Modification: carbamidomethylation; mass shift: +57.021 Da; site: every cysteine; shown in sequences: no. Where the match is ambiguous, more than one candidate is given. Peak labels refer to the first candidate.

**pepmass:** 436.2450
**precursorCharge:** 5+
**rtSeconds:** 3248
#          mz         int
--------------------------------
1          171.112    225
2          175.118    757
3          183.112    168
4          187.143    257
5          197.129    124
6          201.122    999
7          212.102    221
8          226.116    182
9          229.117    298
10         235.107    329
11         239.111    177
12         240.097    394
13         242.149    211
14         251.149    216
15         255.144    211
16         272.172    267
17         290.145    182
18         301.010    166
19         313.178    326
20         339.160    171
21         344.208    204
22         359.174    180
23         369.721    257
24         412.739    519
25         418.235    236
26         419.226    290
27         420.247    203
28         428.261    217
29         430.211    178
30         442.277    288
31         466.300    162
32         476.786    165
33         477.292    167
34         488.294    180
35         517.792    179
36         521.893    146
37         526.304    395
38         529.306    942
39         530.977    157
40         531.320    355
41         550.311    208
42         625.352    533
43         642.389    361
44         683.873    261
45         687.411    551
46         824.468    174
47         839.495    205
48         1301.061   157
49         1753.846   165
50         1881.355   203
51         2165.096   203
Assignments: 175.118 y(1) | 239.111 b(2)-H2O | 240.097 b(2)-NH3 | 290.145 y(2) | 339.160 b(3)-NH3 | 344.208 y(6)^2 | 412.739 y(7)^2 | 418.235 y(3) | 517.792 y(9)-NH3^2 | 526.304 y(9)^2 | 531.320 y(4) | 683.873 y(12)^2 | 687.411 y(6) | 824.468 y(7)
Peptide candidates:
1) QQVVDKIESVNLHGVLKDR, probable
Mods: none | Molecular formula: C94H161N29O30 | Matched intensity: 32% | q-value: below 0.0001 | Protein match: RNA polymerase sigma factor SigA (rpoD, A0A0K2G9K6) | Protein positions: 241-259 | Observed mass: 2176.189 Da | Stretches of unproven order: Q1-I7, E8-V10, N11-L12, G14-V15
Probable co-eluting peptide: VAAMGVDFLTIHANRK (4+, m/z 436.49): 171.112 b(2) | 242.149 b(3) | 430.211 b(5) | 488.294 y(4) | 625.352 y(5)

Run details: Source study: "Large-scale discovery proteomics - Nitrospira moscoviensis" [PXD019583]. Species of origin: Nitrospira moscoviensis. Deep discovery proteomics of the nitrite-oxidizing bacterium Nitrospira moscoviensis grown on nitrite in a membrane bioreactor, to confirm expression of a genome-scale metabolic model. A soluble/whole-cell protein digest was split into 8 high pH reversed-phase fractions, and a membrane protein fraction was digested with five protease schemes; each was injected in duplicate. Peptides were generated by digestion with trypsin. The mass spectrometer was Q Exactive.